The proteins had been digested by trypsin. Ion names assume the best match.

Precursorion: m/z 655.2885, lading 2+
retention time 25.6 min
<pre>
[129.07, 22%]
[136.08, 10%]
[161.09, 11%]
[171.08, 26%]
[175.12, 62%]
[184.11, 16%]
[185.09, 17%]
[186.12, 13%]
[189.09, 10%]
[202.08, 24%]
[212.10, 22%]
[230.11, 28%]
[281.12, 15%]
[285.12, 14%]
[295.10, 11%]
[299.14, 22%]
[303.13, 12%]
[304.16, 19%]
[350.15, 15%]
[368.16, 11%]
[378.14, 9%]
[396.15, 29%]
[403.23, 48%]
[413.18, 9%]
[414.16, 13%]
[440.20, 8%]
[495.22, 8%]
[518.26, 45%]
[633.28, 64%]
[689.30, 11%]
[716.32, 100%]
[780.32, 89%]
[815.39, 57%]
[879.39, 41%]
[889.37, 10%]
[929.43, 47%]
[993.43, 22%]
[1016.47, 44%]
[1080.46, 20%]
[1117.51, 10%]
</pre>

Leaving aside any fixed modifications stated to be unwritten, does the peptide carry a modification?
Yes. Mods: oxidation on M7.

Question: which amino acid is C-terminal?
Arginine [R].

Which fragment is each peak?
y1 (175.12); y2 (304.16); y3 (403.23); y4 (518.26); y5 (633.28); y6 (780.32); y7 (879.39); y7^2+ (440.20); y8 (993.43); y9 (1080.46); b2 (129.07); b3 (230.11); y6-64 (716.32); y7-64 (815.39); y8-64 (929.43); y9-64 (1016.47); y10-64 (1117.51); b3-18 (212.10); b4-18 (299.14); b5-18 (413.18); b5-17 (414.16); internal-TS-28 (161.09); internal-TS-18 (171.08); internal-TS (189.09); internal-SN (202.08); internal-TSN-18 (285.12); internal-TSN (303.13)

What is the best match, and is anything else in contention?
GATSNVM(ox)DDVER (confidence 0.99)

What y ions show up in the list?
y1, y2, y3, y4, y5, y6, y7, y8 and y9.

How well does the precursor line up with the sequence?
Using the theoretical m/z of 655.2881, one obtains an error of +0.7 ppm.

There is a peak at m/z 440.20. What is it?
Ion: y7^2+. m/z: 440.20. Corresponds to the last 7 residues (VMDDVER), charge 2+.

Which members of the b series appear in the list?
b2 and b3.